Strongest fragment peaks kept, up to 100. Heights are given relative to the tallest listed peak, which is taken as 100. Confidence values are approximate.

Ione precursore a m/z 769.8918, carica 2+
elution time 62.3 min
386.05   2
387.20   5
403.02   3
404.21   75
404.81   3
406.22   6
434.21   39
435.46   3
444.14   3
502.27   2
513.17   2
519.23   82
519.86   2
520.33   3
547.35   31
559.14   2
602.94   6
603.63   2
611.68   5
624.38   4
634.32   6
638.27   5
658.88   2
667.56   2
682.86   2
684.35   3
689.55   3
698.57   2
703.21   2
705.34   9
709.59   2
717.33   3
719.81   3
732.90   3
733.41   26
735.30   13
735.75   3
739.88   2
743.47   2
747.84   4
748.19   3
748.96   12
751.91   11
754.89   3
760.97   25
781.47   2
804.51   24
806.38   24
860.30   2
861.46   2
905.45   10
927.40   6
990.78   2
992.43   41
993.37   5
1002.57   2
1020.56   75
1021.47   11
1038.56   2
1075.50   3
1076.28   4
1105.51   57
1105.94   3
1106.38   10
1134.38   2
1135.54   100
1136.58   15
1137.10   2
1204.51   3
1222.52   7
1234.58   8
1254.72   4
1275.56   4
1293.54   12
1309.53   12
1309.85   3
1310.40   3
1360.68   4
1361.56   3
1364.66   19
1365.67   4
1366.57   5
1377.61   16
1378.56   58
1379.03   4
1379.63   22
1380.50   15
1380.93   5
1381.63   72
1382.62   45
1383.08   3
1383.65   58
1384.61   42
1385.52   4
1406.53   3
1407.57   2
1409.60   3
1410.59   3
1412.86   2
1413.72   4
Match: [TMTpro]-ELWATDDSAAR
Assignment confidence: confident, 99%
Formula: C60[13C]7H104N16[15N]2O23; Calculated mass: 1537.7697 Da; Error: -0.4 ppm; From protein: DNA alkylation repair enzyme (KY5_7688, A0A291QMG9); Position in protein: 55-65; Observed mass: 1537.769 Da; Order not fixed by the main ion series: none
Matched peaks: 387.20 (y4-NH3); 404.21 (y4); 406.22 (a1); 434.21 (b1); 519.23 (y5); 547.35 (b2); 634.32 (y6); 705.34 (a3); 717.33 (y7-H2O); 733.41 (b3); 735.30 (y7); 760.97 (precursor-H2O 2+); 804.51 (b4); 806.38 (y8); 905.45 (b5); 992.43 (y9); 993.37 (y9 M+1); 1002.57 (b6-H2O); 1020.56 (b6); 1021.47 (b6 M+1); 1105.51 (y10); 1135.54 (b7); 1136.58 (b7 M+1); 1204.51 (b8-H2O); 1222.52 (b8); 1275.56 (b9-H2O); 1293.54 (b9); 1364.66 (b10); 1365.67 (b10 M+1)

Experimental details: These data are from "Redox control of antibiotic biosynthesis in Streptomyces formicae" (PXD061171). The sample was obtained from Streptomyces formicae. Recorded for this sample: material: whole-cell biomass; medium: SFM agar; time: 5 days growth. Protease used: trypsin. Instrument used: Orbitrap Eclipse. Fragmentation used: CID. Fragment tolerance: 0.5 m/z.